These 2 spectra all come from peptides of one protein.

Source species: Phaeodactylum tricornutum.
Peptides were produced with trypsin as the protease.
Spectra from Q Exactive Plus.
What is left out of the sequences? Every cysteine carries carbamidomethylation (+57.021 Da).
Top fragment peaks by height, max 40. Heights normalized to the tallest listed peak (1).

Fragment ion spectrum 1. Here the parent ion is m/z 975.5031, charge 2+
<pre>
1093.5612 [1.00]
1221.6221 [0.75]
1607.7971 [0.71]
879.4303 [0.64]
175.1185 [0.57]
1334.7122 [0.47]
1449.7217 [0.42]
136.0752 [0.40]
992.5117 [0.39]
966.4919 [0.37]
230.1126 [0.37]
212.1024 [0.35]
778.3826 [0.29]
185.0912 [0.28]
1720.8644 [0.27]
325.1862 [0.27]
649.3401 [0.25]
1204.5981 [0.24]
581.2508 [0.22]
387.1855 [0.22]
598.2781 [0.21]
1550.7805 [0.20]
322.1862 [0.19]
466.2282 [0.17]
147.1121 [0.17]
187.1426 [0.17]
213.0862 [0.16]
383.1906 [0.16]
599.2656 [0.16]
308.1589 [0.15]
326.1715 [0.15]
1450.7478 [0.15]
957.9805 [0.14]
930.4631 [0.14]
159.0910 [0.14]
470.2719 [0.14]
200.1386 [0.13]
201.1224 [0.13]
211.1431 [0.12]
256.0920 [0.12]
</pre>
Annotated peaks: y1 +R at 175.1185 | y2 +F at 322.1862 | y5 +NNV at 649.3401 | y6 +E at 778.3826 | y7 +T at 879.4303 | y8 +L at 992.5117 | y9 +T at 1093.5612 | y10 +Q at 1221.6221 | y11 +L at 1334.7122 | y12 +D at 1449.7217 | y13 +T at 1550.7805 | y14 +G at 1607.7971 | b2 +QT at 230.1126 | y10-NH3 at 1204.5981 | b2-H2O at 212.1024 | b2-NH3 at 213.0862 | b3-H2O at 325.1862 | b3-NH3 at 326.1715 | b4-NH3 at 383.1906 | b6-H2O at 598.2781 | b6-NH3 at 599.2656 | prec-H2O^2+ at 966.4919 | IGTD internal at 387.1855
What it could be:
#1 QTIGTDLQTLTENNVFR, 99%

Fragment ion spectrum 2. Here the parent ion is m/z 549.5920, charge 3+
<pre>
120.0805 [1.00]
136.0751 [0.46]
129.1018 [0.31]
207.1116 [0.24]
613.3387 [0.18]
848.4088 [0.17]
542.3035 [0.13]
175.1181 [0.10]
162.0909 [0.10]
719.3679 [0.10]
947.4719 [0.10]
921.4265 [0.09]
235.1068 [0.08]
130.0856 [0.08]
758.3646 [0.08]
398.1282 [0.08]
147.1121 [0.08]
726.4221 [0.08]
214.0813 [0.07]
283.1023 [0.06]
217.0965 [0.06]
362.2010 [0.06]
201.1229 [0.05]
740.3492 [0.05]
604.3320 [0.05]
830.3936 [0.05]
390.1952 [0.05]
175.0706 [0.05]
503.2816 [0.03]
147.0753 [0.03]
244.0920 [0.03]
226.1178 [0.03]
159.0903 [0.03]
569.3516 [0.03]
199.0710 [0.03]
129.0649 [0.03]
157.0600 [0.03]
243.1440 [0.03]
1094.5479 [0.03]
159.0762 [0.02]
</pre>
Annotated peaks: y1 +K at 147.1121 | y3 +NT at 362.2010 | y5 +NK at 604.3320 | y6 +D at 719.3679 | y7 +E at 848.4088 | y8 +V at 947.4719 | y9 +F at 1094.5479 | b2 +FS at 235.1068 | y1-H2O at 129.1018 | y1-NH3 at 130.0856 | y7-H2O at 830.3936 | b2-H2O at 217.0965 | a2 at 207.1116 | SS-CO internal at 147.0753 | SS-H2O internal at 157.0600 | SS internal at 175.0706 | NK internal at 243.1440 | F immonium at 120.0805
What it could be:
#1 FSSSGSFVEDNKNTK, 99%

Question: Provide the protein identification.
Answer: ABC1 atypical kinase-like domain-containing protein (PHATRDRAFT_bd474, B7S438).

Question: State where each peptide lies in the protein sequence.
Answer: QTIGTDLQTLTENNVFR (403-419), FSSSGSFVEDNKNTK (588-602).

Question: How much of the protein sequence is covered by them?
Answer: Coverage by residue: 32 of 605 (5%).